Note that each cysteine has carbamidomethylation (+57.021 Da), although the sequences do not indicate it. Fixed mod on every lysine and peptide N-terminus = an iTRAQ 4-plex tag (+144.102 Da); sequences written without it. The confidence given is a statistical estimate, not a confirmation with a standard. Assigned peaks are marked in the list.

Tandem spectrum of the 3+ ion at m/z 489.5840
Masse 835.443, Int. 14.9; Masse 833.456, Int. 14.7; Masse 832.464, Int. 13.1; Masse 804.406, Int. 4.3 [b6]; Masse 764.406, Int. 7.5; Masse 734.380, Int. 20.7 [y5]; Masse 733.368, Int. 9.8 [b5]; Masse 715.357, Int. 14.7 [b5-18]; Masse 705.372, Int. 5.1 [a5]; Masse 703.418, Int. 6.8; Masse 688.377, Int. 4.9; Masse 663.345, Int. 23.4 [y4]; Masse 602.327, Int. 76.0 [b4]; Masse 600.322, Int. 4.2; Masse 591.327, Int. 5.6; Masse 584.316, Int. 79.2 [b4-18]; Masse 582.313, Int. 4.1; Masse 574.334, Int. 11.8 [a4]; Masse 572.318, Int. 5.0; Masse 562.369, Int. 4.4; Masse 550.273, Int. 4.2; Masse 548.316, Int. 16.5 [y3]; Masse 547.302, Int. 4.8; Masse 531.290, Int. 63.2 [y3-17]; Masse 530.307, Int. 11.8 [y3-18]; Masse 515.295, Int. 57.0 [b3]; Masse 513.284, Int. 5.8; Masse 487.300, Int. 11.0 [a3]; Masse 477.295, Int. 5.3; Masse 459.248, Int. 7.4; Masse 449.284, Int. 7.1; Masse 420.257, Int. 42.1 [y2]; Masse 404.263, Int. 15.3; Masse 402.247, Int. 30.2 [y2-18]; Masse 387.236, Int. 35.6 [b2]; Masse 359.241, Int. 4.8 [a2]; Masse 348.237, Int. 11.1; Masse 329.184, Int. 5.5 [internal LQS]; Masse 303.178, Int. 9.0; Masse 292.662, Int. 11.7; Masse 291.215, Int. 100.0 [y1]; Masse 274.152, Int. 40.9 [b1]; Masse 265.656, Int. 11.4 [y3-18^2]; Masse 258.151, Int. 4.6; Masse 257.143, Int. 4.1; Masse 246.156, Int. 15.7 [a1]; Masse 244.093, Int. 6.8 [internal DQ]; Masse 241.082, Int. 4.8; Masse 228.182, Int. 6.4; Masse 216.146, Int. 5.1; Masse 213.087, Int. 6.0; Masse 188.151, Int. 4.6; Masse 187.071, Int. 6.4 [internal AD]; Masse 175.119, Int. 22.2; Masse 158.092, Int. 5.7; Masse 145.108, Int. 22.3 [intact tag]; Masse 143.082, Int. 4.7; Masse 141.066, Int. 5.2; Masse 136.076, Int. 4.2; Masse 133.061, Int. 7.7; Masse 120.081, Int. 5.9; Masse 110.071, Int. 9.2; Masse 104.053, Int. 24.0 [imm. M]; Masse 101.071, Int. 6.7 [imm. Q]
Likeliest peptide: ELQSMADQEK [0.99]
Cleavages seen: 9 of 9 | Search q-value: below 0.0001 | From protein: Pyrroline-5-carboxylate reductase 2 (Pycr2, Q922Q4) | Protein positions: 267-276

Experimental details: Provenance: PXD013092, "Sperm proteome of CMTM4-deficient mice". The biological material was derived from Mus musculus. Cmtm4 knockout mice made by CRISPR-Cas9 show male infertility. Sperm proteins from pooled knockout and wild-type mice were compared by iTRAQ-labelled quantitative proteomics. Recorded for this sample: material: sperm; itraq mix: Cmtm4 knockout and wild type. The digesting enzyme was trypsin. Mass spectrometer: Q Exactive.